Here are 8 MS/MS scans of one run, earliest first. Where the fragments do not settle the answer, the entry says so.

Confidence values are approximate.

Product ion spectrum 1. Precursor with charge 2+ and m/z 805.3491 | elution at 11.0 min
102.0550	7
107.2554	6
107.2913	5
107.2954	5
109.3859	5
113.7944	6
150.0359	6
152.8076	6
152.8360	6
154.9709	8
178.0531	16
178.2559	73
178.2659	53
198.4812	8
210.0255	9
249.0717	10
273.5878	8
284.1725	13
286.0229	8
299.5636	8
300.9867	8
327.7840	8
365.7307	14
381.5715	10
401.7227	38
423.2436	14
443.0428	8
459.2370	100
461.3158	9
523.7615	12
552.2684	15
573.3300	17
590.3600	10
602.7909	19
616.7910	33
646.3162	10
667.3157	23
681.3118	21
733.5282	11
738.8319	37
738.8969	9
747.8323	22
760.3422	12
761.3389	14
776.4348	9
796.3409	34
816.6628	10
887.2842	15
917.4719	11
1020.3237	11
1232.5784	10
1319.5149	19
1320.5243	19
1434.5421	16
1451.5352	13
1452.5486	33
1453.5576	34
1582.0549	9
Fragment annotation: y2 249.0717, y9 1020.3237, b1 461.3158, b2 590.3600, b5 917.4719, b5^2 459.2370, b6^2 523.7615, b7^2 552.2684, b8 1232.5784, b8^2 616.7910, b9^2 681.3118, b10^2 738.8319, b2-17 573.3300, prec-18^2 796.3409, Imm-E 102.0550
Proposed sequence: [TMTpro]-REPDDEGEEDD (confidence 0.80)

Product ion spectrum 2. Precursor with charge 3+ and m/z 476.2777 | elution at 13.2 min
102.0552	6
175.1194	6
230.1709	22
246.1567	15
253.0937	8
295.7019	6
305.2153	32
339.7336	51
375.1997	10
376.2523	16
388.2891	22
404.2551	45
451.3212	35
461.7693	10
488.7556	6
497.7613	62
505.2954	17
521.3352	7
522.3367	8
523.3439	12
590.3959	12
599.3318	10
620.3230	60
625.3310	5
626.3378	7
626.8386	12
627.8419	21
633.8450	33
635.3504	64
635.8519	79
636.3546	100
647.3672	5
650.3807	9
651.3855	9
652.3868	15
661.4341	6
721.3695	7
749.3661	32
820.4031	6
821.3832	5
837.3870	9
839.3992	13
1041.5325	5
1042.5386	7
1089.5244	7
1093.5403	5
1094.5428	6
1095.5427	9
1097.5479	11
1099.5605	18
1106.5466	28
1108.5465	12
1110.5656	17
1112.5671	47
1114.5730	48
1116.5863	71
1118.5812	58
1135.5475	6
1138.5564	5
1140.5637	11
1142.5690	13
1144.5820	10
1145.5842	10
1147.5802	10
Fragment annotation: y1 451.3212, y3^2 339.7336, y4^2 404.2551, y5^2 461.7693, b1 376.2523, b2 505.2954, b3 620.3230, b4 749.3661, b5 820.4031, b6^2 488.7556, y2-17 590.3959, y2-17^2 295.7019, y3-17 661.4341, a4 721.3695, Imm-E 102.0552, cleaved tag 305.2153
Proposed sequence: [TMTpro]-AEDEARK[TMTpro] (confidence 0.90)
Backbone bonds with an ion: 6 of 6

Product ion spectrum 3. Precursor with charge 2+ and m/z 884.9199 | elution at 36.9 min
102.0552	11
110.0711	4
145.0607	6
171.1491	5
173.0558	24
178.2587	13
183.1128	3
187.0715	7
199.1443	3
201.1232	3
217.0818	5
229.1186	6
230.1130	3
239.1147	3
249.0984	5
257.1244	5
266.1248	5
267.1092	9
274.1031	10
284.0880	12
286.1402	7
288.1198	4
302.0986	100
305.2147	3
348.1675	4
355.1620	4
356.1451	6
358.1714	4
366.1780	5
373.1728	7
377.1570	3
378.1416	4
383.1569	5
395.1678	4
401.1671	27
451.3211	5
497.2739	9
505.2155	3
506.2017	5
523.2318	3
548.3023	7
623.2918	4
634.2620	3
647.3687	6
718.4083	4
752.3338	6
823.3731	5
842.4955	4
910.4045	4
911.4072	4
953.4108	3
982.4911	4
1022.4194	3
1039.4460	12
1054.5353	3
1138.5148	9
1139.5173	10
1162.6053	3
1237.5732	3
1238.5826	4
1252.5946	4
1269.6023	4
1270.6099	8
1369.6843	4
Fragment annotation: b4 401.1671, b4-18 383.1569, a1 102.0552, a3 286.1402, a4 373.1728
Proposed sequence: [Acetyl]-SPSSWLRALC[Carbamidomethyl]C[Carbamidomethyl]FSR (confidence 0.55)

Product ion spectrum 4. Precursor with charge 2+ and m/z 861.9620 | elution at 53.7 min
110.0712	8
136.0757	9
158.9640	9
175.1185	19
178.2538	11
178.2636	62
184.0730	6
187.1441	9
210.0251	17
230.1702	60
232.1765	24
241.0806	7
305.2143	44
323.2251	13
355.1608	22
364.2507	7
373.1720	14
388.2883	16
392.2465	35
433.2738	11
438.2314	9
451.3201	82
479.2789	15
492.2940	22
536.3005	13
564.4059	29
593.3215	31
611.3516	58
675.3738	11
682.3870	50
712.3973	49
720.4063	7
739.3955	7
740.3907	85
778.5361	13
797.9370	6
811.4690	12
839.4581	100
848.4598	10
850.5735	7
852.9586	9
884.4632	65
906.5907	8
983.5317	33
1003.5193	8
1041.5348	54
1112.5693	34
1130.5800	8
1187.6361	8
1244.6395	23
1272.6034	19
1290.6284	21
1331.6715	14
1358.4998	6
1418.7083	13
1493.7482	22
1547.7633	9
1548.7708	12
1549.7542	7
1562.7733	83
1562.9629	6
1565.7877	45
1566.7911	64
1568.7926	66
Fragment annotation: y1 175.1185, y4 492.2940, y6 720.4063, y7 848.4598, y11 1290.6284, b1 433.2738, b3 675.3738, b6 1003.5193, b11 1548.7708, prec-18^2 852.9586, cleaved tag 305.2143
Proposed sequence: [TMTpro]-QNQAEQVEAVFR (confidence 0.65)

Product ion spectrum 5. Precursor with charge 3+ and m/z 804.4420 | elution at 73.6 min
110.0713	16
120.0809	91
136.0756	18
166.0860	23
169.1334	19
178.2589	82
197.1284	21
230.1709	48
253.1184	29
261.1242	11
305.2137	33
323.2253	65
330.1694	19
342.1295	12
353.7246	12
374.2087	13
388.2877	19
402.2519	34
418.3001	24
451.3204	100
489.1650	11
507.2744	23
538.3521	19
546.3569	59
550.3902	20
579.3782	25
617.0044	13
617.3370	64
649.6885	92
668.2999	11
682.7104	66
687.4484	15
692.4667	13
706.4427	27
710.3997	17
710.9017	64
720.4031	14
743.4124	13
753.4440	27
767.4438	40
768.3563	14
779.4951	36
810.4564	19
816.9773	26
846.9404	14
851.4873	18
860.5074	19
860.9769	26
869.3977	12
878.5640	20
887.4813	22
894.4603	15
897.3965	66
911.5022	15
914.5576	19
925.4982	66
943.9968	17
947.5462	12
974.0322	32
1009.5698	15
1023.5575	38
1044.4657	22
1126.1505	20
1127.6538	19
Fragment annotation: none made
Proposed sequence: no peptide assigned

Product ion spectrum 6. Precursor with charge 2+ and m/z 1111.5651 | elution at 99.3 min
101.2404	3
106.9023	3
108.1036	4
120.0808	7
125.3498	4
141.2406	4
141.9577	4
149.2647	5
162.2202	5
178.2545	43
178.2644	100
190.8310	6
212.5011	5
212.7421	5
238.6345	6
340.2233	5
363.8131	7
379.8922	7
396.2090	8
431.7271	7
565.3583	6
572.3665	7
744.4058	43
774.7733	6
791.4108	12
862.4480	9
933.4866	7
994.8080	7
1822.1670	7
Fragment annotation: none made
Proposed sequence: no confident match

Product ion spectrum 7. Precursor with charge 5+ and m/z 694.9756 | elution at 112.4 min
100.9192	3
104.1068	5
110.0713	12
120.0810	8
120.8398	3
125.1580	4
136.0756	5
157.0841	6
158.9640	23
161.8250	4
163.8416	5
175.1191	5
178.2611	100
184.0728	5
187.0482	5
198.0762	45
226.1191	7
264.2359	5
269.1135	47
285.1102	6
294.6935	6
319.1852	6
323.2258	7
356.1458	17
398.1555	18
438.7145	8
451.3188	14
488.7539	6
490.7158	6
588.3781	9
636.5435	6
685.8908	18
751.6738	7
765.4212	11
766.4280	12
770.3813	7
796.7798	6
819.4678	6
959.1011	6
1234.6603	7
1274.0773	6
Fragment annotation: none made
Proposed sequence: none found

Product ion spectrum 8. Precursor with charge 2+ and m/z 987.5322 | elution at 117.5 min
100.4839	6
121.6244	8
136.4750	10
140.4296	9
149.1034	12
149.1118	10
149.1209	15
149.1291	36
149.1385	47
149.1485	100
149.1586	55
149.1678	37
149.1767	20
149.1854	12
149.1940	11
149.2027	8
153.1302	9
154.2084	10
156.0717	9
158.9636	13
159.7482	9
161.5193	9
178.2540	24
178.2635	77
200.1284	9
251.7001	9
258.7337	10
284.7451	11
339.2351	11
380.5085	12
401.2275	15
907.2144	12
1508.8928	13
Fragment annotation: none made
Proposed sequence: unidentified

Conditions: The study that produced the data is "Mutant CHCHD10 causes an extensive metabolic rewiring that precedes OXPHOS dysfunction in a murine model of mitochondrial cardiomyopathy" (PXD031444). Sampled organism(s): Mus musculus. Recorded for this sample: material: heart. Peptides were generated by digestion with trypsin. Recorded with HCD fragmentation (instrument: Orbitrap Fusion Lumos).